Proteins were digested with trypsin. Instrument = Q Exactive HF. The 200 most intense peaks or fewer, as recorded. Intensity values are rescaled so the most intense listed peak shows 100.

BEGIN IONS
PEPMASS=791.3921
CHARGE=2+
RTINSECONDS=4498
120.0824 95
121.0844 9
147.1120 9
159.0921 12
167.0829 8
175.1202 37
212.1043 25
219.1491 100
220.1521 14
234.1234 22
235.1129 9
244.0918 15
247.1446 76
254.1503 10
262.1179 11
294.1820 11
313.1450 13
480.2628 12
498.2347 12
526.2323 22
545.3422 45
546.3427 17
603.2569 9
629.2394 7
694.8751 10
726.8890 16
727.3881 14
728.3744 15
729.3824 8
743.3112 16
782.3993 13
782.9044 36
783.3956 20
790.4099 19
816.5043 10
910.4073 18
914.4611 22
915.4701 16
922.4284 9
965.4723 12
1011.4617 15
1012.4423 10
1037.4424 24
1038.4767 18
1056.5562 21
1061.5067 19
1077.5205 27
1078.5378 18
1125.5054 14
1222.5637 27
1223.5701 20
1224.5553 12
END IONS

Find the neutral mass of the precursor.
1580.770 Da; that is (m/z − 1.00728) times 2.

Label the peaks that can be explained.
m/z 147.1120: y1
m/z 294.1820: y2
m/z 480.2628: y3
m/z 910.4073: y7
m/z 1011.4617: y8
m/z 1125.5054: y9
m/z 1222.5637: y10
m/z 247.1446: b2
m/z 603.2569: y10-NH3++
m/z 219.1491: a2
m/z 782.3993: p-H2O++
m/z 212.1043: int(PN)
m/z 120.0824: imm F
m/z 159.0921: imm W
m/z 121.0844: imm F isotope
m/z 220.1521: a2 isotope
m/z 1223.5701: y10 isotope

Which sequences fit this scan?
VFLPNTSNNDWFK
Probability: 99%
Other contenders: none close

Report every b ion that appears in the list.
b2.

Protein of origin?
Immunoglobulin A1 protease (iga, Q97QP7, Streptococcus pneumoniae), residues 1436 to 1448.

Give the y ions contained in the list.
y1, y2, y3, y7, y8, y9 and y10.

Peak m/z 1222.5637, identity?
It is y10 at m/z 1222.5637: the last 10 residues (PNTSNNDWFK), charge 1+.